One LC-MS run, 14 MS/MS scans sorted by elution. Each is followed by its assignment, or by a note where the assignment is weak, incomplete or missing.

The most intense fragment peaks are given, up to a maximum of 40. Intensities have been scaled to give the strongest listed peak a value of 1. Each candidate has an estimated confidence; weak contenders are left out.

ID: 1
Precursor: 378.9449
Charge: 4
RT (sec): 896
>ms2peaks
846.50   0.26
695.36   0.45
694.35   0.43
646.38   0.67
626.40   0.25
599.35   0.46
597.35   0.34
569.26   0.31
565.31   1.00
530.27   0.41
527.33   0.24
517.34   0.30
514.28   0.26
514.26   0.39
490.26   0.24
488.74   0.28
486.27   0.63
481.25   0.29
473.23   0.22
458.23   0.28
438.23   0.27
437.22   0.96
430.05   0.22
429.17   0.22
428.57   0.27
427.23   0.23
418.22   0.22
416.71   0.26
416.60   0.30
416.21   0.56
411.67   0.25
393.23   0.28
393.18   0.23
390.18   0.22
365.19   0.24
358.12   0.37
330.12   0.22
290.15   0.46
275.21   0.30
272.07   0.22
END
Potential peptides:
#1 EAEKE[Dehydrated]LHEKFDR (35%)
#2 E[Dehydrated]AEKELHEKFDR (25%)
#3 EAE[Dehydrated]KELHEKFDR (25%)
Neutral mass: 1511.750 Da
Fragment ions (first sequence):
290.15  y2
416.21  y6^2
437.22  y3
438.23  y10^3
458.23  b4
565.31  y4
569.26  b5
694.35  y5

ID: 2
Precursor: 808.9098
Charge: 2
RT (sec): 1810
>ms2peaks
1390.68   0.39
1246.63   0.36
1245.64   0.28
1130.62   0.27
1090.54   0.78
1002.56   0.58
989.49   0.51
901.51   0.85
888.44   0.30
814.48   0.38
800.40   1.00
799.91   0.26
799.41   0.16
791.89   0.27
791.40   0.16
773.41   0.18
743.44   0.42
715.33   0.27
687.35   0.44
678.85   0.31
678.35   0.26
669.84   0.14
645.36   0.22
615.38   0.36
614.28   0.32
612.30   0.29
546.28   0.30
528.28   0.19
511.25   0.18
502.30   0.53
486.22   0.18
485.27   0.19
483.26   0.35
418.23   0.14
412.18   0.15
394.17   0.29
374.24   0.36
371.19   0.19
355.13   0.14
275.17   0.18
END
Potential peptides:
#1 LEQDQTSAQLQVQK at M+1 (90%)
Modified residues: none
Elemental formula: C67H114N20O26
Intensity explained: 52%
Bonds covered: 11 of 13
Neutral mass: 1615.805 Da (M+1 peak)
Order taken from the database: L1-E2, Q13-K14
Fragment ions:
275.17  y2
371.19  b3
374.24  y3
485.27  y4-NH3
486.22  b4
502.30  y4
614.28  b5
615.38  y5
678.35  y12-H2O^2
678.85  y12-NH3^2
687.35  y12^2
715.33  b6
743.44  y6
799.41  prec-H2O^2
799.91  prec-NH3^2
814.48  y7
901.51  y8
1002.56  y9
1130.62  y10
1245.64  y11

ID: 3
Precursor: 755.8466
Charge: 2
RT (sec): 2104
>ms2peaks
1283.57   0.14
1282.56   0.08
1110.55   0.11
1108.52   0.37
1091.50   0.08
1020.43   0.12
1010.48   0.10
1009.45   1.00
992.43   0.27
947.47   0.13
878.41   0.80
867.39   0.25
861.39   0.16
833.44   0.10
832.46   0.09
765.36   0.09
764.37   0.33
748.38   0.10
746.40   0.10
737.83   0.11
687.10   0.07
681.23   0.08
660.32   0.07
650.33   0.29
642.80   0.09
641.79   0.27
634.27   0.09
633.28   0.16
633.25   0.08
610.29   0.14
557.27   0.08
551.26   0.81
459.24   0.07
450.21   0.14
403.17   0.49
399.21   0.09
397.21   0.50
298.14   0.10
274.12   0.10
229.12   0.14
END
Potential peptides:
#1 VEC[Propionamide]VMNNVTC[Propionamide]TR (99%)
Modified residues: propionamide on C3 and propionamide on C10
Elemental formula: C59H103N19O21S3
Intensity explained: 65%
Bonds covered: 8 of 11
Neutral mass: 1509.679 Da
Order taken from the database: V1-E2, C10-R12
Fragment ions:
229.12  b2
274.12  C[Propionamide]V internal
403.17  b3
450.21  y3
551.26  y4
633.28  b5
641.79  y10^2
650.33  y5
764.37  y6
861.39  y7-NH3
878.41  y7
992.43  y8-NH3
1009.45  y8
1091.50  y9-NH3
1108.52  y9
1282.56  y10

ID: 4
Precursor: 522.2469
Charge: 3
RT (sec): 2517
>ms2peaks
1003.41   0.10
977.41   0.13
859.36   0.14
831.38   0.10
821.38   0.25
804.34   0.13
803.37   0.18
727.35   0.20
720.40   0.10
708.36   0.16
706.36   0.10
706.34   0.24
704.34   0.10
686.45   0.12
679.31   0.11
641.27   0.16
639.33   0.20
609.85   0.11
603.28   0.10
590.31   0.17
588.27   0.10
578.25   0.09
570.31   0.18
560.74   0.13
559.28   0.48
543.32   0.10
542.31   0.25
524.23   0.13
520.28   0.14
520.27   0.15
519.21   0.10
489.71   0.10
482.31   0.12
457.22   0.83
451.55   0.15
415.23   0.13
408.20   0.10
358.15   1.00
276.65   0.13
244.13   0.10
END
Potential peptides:
#1 GHYVLC[Propionamide]DFGSAT[Dehydrated]NK (70%)
#2 GHYVLC[Propionamide]DFGS[Dehydrated]ATNK (15%)
Neutral mass: 1563.719 Da
Fragment ions (first sequence):
244.13  y2-NH3
276.65  b5-H2O^2
358.15  b3
415.23  y4
457.22  b4
489.71  y9-NH3^2
542.31  a5
559.28  y6
570.31  b5
706.34  y7
803.37  y8-H2O
804.34  y8-NH3
821.38  y8
859.36  b7
977.41  y9-H2O

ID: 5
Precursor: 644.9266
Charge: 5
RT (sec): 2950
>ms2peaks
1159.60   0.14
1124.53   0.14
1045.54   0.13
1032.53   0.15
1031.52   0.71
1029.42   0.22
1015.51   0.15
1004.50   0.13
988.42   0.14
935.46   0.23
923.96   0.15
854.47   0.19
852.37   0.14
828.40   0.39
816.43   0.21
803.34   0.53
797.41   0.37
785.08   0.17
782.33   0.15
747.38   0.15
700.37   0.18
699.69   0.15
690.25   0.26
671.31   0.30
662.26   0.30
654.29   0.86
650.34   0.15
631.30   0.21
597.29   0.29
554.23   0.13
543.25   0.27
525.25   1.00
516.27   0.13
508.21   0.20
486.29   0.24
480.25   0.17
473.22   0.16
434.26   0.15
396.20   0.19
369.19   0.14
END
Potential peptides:
#1 [Glu->pyro-Glu]-ERQEEQSAAIHISETLEQKPHFESSTVK (35%)
Neutral mass: 3219.597 Da
Fragment ions:
396.20  b3
434.26  y4
508.21  b4-NH3
516.27  y9^2
525.25  b4
543.25  RQEE internal
631.30  b11^2
650.34  y6
654.29  b5
699.69  y18^3
782.33  b6
797.41  y7
923.96  y16^2
1031.52  y9
1124.53  b10
1159.60  y10

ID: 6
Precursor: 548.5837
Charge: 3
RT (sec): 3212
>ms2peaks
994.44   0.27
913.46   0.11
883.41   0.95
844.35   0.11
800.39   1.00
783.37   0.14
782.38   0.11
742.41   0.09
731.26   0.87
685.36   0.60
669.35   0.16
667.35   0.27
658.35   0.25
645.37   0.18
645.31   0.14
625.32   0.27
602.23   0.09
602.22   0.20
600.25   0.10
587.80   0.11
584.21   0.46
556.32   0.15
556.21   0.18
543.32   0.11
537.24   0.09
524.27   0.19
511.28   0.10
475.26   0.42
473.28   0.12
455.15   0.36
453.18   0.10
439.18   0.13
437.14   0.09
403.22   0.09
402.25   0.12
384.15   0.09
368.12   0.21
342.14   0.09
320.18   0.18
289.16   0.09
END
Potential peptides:
#1 DDHSFELDET[Dehydrated]ALNR (85%)
Modified residues: dehydration on T10
Elemental formula: C69H102N20O27
Intensity explained: 53%
Bonds covered: 10 of 13
Neutral mass: 1642.729 Da
Order taken from the database: D1-H3, N13-R14
Fragment ions:
289.16  y2
368.12  b3
402.25  y3
437.14  b4-H2O
455.15  b4
473.28  y4
556.32  y5
584.21  b5-H2O
602.22  b5
667.35  y6-H2O
685.36  y6
731.26  b6
782.38  y7-H2O
783.37  y7-NH3
800.39  y7
844.35  b7
913.46  y8

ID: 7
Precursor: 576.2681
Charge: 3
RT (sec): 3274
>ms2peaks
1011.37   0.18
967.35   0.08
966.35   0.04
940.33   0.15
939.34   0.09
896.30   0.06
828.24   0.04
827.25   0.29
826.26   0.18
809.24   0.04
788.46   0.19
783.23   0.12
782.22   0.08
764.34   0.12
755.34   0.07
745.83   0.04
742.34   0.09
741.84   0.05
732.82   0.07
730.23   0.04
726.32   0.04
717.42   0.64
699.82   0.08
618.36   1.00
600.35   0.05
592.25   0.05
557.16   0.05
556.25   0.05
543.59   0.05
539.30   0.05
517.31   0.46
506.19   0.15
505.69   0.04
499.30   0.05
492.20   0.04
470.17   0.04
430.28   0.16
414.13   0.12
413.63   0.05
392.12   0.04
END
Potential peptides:
#1 TVEEAENIAVTSGVVR + an iron(III) ion in place of three protons (+52.911 Da) (site open) (40%)
Neutral mass: 1725.782 Da
Fragment ions:
430.28  y4
499.30  y5-H2O
517.31  y5
600.35  y6-H2O
618.36  y6
717.42  y7
788.46  y8
826.26  b7
939.34  b8

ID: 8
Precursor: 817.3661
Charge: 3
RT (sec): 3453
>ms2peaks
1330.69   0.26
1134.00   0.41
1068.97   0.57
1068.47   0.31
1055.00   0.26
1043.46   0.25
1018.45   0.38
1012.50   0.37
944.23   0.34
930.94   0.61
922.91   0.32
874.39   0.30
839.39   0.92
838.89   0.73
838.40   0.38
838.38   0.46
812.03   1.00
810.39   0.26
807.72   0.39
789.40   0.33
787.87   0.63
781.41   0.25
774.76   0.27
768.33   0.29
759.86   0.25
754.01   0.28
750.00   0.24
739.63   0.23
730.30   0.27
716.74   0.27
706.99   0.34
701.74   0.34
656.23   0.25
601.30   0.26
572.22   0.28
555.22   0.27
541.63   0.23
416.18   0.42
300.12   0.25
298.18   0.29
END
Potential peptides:
#1 NAETC[Propionamide]NATGPDLEFSMHDGTIR (60%)
Neutral mass: 2449.076 Da
Fragment ions:
416.18  b4
572.22  b5-H2O
787.87  y14^2
838.38  y15^2
930.94  y17^2
1068.47  y19^2
1068.97  y19^2 isotope

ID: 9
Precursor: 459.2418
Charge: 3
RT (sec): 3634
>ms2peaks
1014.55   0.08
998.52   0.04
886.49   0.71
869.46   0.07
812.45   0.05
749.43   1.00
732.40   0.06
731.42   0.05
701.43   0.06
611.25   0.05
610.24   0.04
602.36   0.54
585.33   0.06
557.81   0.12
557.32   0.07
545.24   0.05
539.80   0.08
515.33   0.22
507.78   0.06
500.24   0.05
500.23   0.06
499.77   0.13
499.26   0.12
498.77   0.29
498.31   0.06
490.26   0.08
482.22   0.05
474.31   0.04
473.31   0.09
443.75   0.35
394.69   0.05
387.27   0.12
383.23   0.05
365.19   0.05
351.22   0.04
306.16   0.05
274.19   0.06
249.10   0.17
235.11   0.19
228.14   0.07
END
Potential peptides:
#1 DFVQHFSQIVR (99%)
Modified residues: none
Elemental formula: C63H94N18O17
Intensity explained: 76%
Bonds covered: 8 of 10
Neutral mass: 1374.704 Da
Order taken from the database: D1-F2, V10-R11
Fragment ions:
235.11  a2
274.19  y2
365.19  VQH internal
387.27  y3
443.75  y7^2
498.31  y4-NH3
498.77  y8-H2O^2
499.26  y8-NH3^2
500.23  QHFS internal
507.78  y8^2
515.33  y4
557.32  y9^2
585.33  y5-NH3
602.36  y5
731.42  y6-H2O
732.40  y6-NH3
749.43  y6
869.46  y7-NH3
886.49  y7
1014.55  y8

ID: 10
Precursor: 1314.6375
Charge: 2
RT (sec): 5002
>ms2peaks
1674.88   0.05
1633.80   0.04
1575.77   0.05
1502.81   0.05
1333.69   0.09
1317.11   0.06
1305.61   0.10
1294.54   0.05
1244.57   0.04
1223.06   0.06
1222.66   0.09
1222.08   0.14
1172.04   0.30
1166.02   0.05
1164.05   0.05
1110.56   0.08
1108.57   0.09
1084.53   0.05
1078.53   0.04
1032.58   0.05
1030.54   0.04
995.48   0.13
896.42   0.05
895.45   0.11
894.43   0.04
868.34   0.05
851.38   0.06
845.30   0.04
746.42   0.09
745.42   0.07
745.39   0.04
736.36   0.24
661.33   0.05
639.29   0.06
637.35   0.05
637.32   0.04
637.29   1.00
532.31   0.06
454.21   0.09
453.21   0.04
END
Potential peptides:
#1 ALTPQC[Propionamide]GSGEDLYILTGTVPSDYR at M+1 (55%)
#2 ALTPQ[Deamidated]C[Propionamide]GSGEDLYILTGTVPSDYR (30%)
Neutral mass: 2627.260 Da (M+1 peak)
Fragment ions (first sequence):
453.21  y3
637.29  y5
736.36  y6
894.43  y8
895.45  y8 isotope
995.48  y9
1108.57  y10
1222.08  y22^2
1305.61  prec-NH3^2

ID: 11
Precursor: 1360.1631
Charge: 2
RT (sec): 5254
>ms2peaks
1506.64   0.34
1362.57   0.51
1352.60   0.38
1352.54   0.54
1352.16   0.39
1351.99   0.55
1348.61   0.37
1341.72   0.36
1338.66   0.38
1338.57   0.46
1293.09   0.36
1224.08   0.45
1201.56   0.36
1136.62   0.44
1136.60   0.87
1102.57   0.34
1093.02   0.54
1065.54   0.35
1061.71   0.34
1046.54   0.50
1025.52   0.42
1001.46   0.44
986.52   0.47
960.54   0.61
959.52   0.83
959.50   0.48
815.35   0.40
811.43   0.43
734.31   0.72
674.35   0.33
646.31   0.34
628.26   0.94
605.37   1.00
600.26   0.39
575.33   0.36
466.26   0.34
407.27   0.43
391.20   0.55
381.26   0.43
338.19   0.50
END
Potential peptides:
#1 GAGPESEPYIFQ[Deamidated]TPEGVPEQPTFLK (75%)
#2 GAGPESEPYIFQTPEGVPEQPTFLK at M+1 (5%)
Neutral mass: 2718.312 Da
Fragment ions (first sequence):
407.27  y3
600.26  a7
605.37  y5
628.26  b7
959.52  y8
1001.46  b10
1046.54  y18^2
1341.72  y12

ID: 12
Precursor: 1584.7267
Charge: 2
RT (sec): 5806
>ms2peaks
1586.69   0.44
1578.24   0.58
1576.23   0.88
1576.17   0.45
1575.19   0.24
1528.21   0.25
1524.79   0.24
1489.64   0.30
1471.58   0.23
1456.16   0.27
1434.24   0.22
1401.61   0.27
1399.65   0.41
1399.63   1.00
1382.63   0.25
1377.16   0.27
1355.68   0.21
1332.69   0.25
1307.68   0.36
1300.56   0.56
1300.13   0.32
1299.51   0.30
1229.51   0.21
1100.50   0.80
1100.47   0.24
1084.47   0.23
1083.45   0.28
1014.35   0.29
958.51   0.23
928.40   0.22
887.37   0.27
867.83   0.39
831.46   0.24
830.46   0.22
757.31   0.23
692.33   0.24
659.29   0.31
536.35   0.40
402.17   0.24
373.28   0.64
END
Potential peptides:
#1 N[Deamidated]SVDELNNNVEAVSQTSSSSFQYMYLLK (75%)
#2 NSVDELNN[Deamidated]NVEAVSQTSSSSFQYMYLLK (5%)
Neutral mass: 3167.439 Da
Fragment ions (first sequence):
373.28  y3
536.35  y4
659.29  b6
830.46  y6
887.37  b8
958.51  y7
1083.45  b10-NH3
1100.50  b10
1229.51  b11
1300.56  b12
1382.63  b13-NH3
1399.63  b13
1576.23  prec-NH3^2

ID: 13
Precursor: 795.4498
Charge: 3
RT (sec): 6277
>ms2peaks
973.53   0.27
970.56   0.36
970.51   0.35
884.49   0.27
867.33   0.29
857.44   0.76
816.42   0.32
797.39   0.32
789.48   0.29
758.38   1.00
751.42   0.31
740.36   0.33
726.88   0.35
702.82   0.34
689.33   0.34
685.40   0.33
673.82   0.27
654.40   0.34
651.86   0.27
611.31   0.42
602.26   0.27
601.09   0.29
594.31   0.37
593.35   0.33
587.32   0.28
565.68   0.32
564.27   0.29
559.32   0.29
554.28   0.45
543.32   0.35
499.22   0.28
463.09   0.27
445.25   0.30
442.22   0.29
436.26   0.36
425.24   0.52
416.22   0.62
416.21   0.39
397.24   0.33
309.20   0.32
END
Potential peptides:
#1 FALIFPDLVEGLVLVNIDPN[Deamidated]GK (30%)
Neutral mass: 2383.328 Da
Fragment ions:
416.22  y4
425.24  PDLV internal
554.28  PDLVE internal
740.36  y7-H2O
758.38  y7
857.44  y8
970.51  y9

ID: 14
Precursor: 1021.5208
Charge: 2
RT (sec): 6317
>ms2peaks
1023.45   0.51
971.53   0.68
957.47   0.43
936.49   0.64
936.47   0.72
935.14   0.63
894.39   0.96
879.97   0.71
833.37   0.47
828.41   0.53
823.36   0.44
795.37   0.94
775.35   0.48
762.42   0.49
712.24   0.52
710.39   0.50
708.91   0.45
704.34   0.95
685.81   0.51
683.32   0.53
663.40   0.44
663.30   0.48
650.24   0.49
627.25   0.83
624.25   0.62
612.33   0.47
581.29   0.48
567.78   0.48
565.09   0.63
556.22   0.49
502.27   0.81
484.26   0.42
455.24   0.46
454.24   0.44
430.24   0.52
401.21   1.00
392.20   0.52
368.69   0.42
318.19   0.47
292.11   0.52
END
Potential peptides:
#1 LFGASC[Trioxidation]PVAVLSSFLTPER (35%)
Neutral mass: 2041.027 Da
Fragment ions:
318.19  b3
401.21  y3
484.26  y4-H2O
502.27  y4
627.25  b6
762.42  y6
795.37  a8
823.36  b8
894.39  b9
936.47  y8

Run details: The sample was prepared from Homo sapiens. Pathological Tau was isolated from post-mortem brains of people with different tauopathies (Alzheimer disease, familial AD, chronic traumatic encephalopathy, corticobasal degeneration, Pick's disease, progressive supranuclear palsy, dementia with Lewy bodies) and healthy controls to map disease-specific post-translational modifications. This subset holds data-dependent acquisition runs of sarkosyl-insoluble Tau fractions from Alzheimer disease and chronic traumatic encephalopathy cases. Digestion was done with trypsin. Spectra from timsTOF Pro.